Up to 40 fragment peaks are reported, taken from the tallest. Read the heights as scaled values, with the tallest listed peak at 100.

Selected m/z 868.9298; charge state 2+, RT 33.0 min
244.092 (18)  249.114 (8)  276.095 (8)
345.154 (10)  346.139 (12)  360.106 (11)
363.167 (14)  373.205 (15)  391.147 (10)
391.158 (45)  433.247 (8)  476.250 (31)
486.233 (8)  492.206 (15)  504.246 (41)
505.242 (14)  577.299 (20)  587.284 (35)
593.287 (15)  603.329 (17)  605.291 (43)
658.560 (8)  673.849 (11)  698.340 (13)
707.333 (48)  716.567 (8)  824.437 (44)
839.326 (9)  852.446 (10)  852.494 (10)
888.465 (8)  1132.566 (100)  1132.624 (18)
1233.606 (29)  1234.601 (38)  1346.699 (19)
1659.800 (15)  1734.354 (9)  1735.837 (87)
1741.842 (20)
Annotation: 373.205 -> y3+, 593.287 -> y5+, 707.333 -> y6+, 1132.566 -> y10+, 1233.606 -> y11+, 1346.699 -> y12+, 673.849 -> y12++, 244.092 -> b3+, 391.158 -> b4+, 504.246 -> b5+, 605.291 -> b6+, 486.233 -> b5-H2O+, 587.284 -> b6-H2O+, 363.167 -> a4+, 476.250 -> a5+, 577.299 -> a6+, 433.247 -> int(AFIT), 1234.601 -> y11+ isotope
Top candidate: GDAFITPQTVNGYKPE (high)
Chemical formula: C78H117N19O26
Monoisotopic mass: 1735.8417 Da
Error: +1.9 ppm
Intensity explained: 60%
Bonds covered: 7 of 15
Measured neutral mass: 1735.845 Da
Cleavage: one end was not made by the enzyme
Order taken from the database: G1-A3, P7-V10, G12-Y13, K14-E16

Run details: Organism of origin: Caulobacter vibrioides NA1000. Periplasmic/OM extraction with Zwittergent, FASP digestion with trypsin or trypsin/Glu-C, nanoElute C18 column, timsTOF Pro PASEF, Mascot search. The sample: strain: NA1000; medium: PYE. Digestion was done with trypsin. Data were collected on timsTOF Pro.